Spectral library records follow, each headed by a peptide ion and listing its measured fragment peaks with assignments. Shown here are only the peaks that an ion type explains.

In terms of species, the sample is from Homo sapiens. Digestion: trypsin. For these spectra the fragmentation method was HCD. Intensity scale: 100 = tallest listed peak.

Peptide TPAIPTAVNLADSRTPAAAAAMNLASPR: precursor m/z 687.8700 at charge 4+
175.119=11 (y1)
199.108=11 (b2)
200.140=7 (int NL-CO)
228.134=10 (int NL)
240.135=8 (int PAA)
246.092=8 (int MN)
255.144=10 (y2-NH3)
270.146=72 (b3)
272.171=11 (y2)
355.235=25 (a4)
359.204=72 (y3)
383.231=74 (b4)
430.242=100 (y4)
483.260=9 (int PTAVN)
543.329=40 (y5)
640.343=7 (y6-NH3)
652.360=8 (b7)
657.371=95 (y6)
754.904=30 (b15^2)
784.404=9 (y16-NH3^2)
788.410=59 (y7)
792.927=8 (y16^2)
838.954=21 (b17^2)
842.414=22 (y8-NH3)
850.445=10 (y17^2)
859.452=41 (y8)
865.480=28 (b9)
874.473=46 (b18^2)
885.945=10 (y18^2)
909.998=52 (b19^2)
930.492=8 (y9)
945.511=25 (b20^2)
981.031=10 (b21^2)
Conf.: 0.99

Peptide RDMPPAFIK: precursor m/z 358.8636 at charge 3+
104.052=7 (M immonium)
120.080=7 (F immonium)
129.101=8 (y1-H2O)
130.085=7 (y1-NH3)
141.101=4 (int PA-CO)
147.112=15 (y1)
169.096=16 (int PA)
191.116=4 (int AF-CO)
219.111=5 (int AF)
233.163=7 (int FI-CO)
242.185=2 (y2-H2O)
255.107=2 (b2-NH3)
260.195=13 (y2)
261.158=2 (int FI)
272.134=58 (b2)
316.164=33 (int PAF)
375.179=25 (a3)
403.173=100 (b3)
407.263=12 (y3)
413.216=3 (int PPAF)
429.247=6 (int PAFI)
478.300=15 (y4)
500.226=3 (b4)
526.299=2 (int PPAFI)
575.352=37 (y5)
668.314=1 (b6)
672.404=9 (y6)
Conf.: 0.99